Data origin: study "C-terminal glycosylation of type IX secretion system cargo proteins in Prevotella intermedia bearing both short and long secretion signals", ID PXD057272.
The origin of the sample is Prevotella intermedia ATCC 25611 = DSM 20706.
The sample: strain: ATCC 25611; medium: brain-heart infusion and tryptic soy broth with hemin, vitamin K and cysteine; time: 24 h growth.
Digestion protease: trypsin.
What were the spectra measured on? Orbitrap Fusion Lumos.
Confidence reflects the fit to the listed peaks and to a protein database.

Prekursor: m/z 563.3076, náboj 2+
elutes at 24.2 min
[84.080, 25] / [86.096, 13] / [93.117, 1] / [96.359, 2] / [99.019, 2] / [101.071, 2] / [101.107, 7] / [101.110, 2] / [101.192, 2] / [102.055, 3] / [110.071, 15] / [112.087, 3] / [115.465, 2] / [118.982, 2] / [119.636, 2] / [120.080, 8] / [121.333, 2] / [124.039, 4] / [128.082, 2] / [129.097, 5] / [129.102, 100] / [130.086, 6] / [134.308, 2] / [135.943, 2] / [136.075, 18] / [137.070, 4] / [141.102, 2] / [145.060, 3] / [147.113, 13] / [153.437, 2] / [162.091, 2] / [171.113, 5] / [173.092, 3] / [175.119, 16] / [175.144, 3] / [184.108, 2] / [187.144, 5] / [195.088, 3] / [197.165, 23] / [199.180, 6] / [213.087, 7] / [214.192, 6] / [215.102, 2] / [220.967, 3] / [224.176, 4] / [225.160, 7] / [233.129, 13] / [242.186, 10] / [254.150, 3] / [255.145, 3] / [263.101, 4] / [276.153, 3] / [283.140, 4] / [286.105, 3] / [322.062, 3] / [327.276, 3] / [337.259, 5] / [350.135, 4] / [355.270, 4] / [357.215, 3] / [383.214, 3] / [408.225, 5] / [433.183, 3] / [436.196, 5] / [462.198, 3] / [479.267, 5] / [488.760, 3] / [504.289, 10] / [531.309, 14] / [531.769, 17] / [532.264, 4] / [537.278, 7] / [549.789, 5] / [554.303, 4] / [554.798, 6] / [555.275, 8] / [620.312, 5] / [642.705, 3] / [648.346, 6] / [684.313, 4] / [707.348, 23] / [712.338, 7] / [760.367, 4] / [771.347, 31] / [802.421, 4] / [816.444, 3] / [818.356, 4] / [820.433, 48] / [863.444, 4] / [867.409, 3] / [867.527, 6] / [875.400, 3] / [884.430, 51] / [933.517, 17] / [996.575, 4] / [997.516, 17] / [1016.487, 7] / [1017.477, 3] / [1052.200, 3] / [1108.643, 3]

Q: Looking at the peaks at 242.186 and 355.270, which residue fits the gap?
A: The interval measures 113.084 and matches leucine or isoleucine (L/I), residue mass 113.084.

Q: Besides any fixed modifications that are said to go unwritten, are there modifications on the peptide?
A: Yes. To report: oxidation on M5.

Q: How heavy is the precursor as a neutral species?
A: M = (m/z − 1.00728) × 2 = 1124.601 Da.

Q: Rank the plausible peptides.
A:
1. KIISM[Oxidation]TFNR (confident)

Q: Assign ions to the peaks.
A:
y1: 175.119
y4: 537.278
y5: 684.313
y6: 771.347
y7: 884.430
y8: 997.516
b2: 242.186
b3: 355.270
y5-CH4SO: 620.312
y6-CH4SO: 707.348
y7-NH3: 867.409
y8-CH4SO: 933.517
b2-H2O: 224.176
b2-NH3: 225.160
b3-H2O: 337.259
b7-NH3: 820.433
a1: 101.107
a2: 214.192
a3: 327.276
parent-CH4SO++: 531.309
parent-H2O++: 554.303
parent-NH3++: 554.798
imm(K-NH3): 84.080
imm(L/I): 86.096
imm(R-NH3): 112.087
imm(F): 120.080